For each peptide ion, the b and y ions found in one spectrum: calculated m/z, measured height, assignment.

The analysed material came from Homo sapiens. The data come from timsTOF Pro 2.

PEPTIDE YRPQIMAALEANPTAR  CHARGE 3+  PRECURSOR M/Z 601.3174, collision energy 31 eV
(347.204,128) [y(3)+]
(395.207,151) [b(6)++]
(430.726,627) [b(7)++]
(444.257,372) [y(4)+]
(466.245,349) [b(8)++]
(522.787,349) [b(9)++]
(545.283,732) [b(4)+]
(558.299,407) [y(5)+]
(587.308,569) [b(10)++]
(629.335,999) [y(12)++]
(629.337,999) [y(6)+]
(658.367,244) [b(5)+]
(758.379,453) [y(7)+]
(789.408,314) [b(6)+]
(860.445,174) [b(7)+]
(871.463,128) [y(8)+]
(931.482,987) [b(8)+]
(942.500,720) [y(9)+]
(1013.537,616) [y(10)+]
(1044.566,523) [b(9)+]
(1144.578,325) [y(11)+]
(1173.609,128) [b(10)+]

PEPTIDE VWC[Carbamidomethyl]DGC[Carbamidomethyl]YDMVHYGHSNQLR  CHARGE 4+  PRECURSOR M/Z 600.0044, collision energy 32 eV
(286.155,538) [b(2)+]
(288.203,717) [y(2)+]
(377.701,640) [y(6)++]
(406.212,756) [y(7)++]
(487.744,692) [y(8)++]
(530.305,256) [y(4)+]
(556.273,269) [y(9)++]
(617.337,999) [y(5)+]
(671.328,845) [y(11)++]
(728.841,435) [y(12)++]
(754.395,128) [y(6)+]
(810.373,577) [y(13)++]
(811.417,615) [y(7)+]
(974.480,512) [y(8)+]
(1111.539,538) [y(9)+]
(1210.608,525) [y(10)+]

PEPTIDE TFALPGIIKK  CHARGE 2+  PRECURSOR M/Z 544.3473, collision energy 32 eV
(249.123,711) [b(2)+]
(320.160,384) [b(3)+]
(388.292,999) [y(3)+]
(501.376,903) [y(4)+]
(655.450,500) [y(6)+]
(768.534,442) [y(7)+]
(839.571,230) [y(8)+]

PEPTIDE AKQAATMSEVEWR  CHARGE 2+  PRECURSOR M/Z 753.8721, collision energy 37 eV
(200.139,116) [b(2)+]
(328.198,720) [b(3)+]
(399.235,999) [b(4)+]
(470.272,720) [b(5)+]
(490.241,651) [y(3)+]
(571.320,372) [b(6)+]
(589.309,476) [y(4)+]
(718.352,302) [y(5)+]
(805.384,244) [y(6)+]
(936.424,790) [y(7)+]
(1017.503,697) [b(10)+]
(1037.472,279) [y(8)+]
(1108.509,314) [y(9)+]
(1179.546,151) [y(10)+]
(1307.605,476) [y(11)+]

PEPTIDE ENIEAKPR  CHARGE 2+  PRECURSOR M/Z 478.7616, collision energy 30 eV
(244.093,247) [b(2)+]
(272.172,384) [y(2)+]
(357.177,351) [b(3)+]
(400.267,274) [y(3)+]
(471.304,999) [y(4)+]
(600.346,928) [y(5)+]
(685.352,258) [b(6)+]
(713.430,214) [y(6)+]
(827.473,143) [y(7)+]

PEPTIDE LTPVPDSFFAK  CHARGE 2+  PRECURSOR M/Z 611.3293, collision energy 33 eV
(365.218,333) [y(3)+]
(508.313,230) [b(5)+]
(512.287,369) [y(4)+]
(599.319,418) [y(5)+]
(714.346,218) [y(6)+]
(811.398,999) [y(7)+]
(910.467,164) [y(8)+]
(1007.520,381) [y(9)+]
(1108.567,61) [y(10)+]

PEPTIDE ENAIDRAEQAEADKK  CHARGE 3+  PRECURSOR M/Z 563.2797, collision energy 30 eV
(275.208,472) [y(2)+]
(315.130,240) [b(3)+]
(331.179,574) [y(6)++]
(390.235,481) [y(3)+]
(461.272,361) [y(4)+]
(573.299,231) [y(10)++]
(590.314,194) [y(5)+]
(630.813,657) [y(11)++]
(661.352,389) [y(6)+]
(687.355,999) [y(12)++]
(722.873,389) [y(13)++]
(789.410,102) [y(7)+]
(899.422,416) [b(8)+]
(918.453,721) [y(8)+]
(1260.618,102) [y(11)+]